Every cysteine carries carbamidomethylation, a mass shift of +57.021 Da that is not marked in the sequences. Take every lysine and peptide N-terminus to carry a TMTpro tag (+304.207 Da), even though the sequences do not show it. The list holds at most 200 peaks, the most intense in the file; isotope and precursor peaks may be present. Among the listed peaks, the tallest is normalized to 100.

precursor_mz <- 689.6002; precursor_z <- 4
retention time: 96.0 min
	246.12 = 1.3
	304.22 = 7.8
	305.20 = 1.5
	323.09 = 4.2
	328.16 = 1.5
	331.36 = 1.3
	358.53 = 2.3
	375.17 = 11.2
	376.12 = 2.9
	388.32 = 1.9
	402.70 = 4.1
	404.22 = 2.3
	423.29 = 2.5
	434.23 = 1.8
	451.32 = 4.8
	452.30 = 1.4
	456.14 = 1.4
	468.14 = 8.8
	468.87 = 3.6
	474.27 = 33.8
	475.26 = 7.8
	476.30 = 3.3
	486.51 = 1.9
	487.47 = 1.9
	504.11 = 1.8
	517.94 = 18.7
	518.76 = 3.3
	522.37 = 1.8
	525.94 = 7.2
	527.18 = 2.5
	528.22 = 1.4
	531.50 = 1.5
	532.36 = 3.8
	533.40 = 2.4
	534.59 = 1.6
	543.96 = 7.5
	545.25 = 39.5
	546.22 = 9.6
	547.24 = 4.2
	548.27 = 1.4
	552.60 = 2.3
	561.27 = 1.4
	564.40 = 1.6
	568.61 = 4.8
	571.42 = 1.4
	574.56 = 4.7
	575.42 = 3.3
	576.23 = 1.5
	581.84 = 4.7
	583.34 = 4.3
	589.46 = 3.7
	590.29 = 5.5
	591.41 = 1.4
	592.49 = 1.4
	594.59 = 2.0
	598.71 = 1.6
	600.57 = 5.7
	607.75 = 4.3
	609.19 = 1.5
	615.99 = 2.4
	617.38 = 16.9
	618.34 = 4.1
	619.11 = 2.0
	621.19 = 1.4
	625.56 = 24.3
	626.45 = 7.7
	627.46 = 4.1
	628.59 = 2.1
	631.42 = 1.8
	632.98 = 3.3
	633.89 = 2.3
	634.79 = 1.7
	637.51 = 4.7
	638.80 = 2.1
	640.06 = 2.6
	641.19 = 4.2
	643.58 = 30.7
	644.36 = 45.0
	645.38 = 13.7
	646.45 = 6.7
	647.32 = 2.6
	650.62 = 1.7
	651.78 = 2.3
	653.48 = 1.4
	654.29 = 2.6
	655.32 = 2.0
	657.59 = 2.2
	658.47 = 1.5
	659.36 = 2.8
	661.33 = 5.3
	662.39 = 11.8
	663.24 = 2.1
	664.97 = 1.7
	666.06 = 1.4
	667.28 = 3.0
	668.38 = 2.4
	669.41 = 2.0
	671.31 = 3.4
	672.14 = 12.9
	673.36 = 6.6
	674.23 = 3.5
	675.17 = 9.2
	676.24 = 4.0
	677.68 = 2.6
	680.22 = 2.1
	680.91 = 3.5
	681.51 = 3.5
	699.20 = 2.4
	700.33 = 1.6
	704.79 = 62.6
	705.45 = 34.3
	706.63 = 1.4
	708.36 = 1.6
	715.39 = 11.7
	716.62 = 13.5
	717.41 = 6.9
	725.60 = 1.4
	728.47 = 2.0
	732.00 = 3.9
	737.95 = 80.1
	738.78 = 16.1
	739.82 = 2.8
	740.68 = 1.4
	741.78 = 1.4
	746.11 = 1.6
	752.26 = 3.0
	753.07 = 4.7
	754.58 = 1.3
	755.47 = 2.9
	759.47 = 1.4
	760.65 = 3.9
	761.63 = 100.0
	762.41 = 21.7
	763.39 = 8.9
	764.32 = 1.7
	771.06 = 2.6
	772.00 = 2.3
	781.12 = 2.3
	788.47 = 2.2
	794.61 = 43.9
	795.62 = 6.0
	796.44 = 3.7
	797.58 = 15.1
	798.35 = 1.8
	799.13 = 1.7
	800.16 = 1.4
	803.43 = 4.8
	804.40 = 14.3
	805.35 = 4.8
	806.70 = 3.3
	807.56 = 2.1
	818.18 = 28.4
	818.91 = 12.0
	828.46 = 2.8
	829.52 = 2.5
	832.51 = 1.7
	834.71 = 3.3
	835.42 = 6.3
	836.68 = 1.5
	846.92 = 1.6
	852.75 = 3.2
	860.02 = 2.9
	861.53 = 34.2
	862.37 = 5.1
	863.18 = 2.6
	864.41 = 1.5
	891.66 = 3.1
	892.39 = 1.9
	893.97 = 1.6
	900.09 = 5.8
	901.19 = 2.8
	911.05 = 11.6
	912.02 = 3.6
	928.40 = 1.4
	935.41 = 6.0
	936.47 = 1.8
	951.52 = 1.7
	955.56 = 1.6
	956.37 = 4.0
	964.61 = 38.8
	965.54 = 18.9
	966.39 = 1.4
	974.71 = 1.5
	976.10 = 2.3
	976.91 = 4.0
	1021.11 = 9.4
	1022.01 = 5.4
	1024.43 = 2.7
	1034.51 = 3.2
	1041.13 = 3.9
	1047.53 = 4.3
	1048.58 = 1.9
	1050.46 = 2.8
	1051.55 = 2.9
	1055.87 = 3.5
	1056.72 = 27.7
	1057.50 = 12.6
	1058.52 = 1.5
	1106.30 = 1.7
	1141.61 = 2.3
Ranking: {"ELQEMVQAQAASGEELAVAVAER and a sodium ion in place of a proton (+21.982 Da), position not fixed by the fragments": "90%"}
Protein match: Retinaldehyde-binding protein 1 (RLBP1, P12271); Residues: 65-87
Fragment matches:
304.22,y2
375.17,y3
376.12,y3 iso1
474.27,y4
475.26,y4 iso1
517.94,b6 2+
545.25,y5
546.22,y5 iso1
644.36,y6
645.38,y6 iso1
662.39,y13 2+
715.39,y7
761.63,y15 2+
797.58,y16 2+
804.40,b4
805.35,b4 iso1
828.46,y8
861.53,y17 2+
911.05,y18 2+
935.41,b5
936.47,b5 iso1
964.61,b15 2+
1021.11,b16 2+
1034.51,b6
1056.72,b17 2+

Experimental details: Sample organism: Homo sapiens. Digestion protease: trypsin. Setup: Orbitrap Eclipse, CID. Fragments were measured at unit resolution, so match them within 0.5 m/z.